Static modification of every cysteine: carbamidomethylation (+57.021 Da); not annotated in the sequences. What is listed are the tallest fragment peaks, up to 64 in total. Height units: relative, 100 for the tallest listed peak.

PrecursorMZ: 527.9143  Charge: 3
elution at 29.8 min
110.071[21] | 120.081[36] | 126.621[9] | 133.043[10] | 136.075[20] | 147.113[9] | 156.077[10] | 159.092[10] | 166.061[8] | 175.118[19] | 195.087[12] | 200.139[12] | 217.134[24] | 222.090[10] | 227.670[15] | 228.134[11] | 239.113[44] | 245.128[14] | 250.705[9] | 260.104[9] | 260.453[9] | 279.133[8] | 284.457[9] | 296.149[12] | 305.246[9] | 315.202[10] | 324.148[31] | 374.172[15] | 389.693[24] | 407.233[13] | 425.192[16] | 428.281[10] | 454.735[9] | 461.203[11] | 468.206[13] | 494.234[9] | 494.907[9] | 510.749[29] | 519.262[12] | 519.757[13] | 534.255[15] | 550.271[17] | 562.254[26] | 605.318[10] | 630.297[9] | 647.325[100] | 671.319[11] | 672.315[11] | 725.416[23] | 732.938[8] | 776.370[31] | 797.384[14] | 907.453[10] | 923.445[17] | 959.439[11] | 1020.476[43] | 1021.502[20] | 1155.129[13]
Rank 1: THWHPFEPNNFR, very strong
Monoisotopic mass: 1580.7273 Da
Backbone bonds with an ion: 9 of 11
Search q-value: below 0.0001
Source protein: C-type mannose receptor 2 (MRC2, Q9UBG0)
Location: 464-475
Precursor neutral mass: 1580.721 Da
Peptide ends: one end was not made by the enzyme
Peaks accounted for: [(110.071, "imm(H)"), (120.081, "imm(F)"), (159.092, "imm(W)"), (175.118, "y1"), (217.134, "internal PF-CO"), (239.113, "b2"), (245.128, "internal PF"), (374.172, "internal PFE"), (425.192, "b3"), (461.203, "internal HWH"), (468.206, "b7++"), (494.234, "y11+++"), (510.749, "y8++"), (534.255, "a4"), (550.271, "y4"), (562.254, "b4"), (630.297, "y5-NH3"), (647.325, "y5"), (672.315, "y10++"), (776.370, "y6"), (923.445, "y7"), (1020.476, "y8")]

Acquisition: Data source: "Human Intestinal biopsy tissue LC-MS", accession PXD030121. Species sampled: Homo sapiens. Biopsy ground in liquid nitrogen, TCA/acetone precipitation, urea solubilisation, reduction/alkylation, trypsin digestion; EASY-nLC 1200 nanoflow LC, Orbitrap Exploris 480, label-free. The sample: material: colon biopsy tissue; clinical group: severe ulcerative colitis; treatment: none (no infliximab history). The digesting enzyme was trypsin. Spectra were acquired by HCD fragmentation; the instrument was Orbitrap Exploris 480.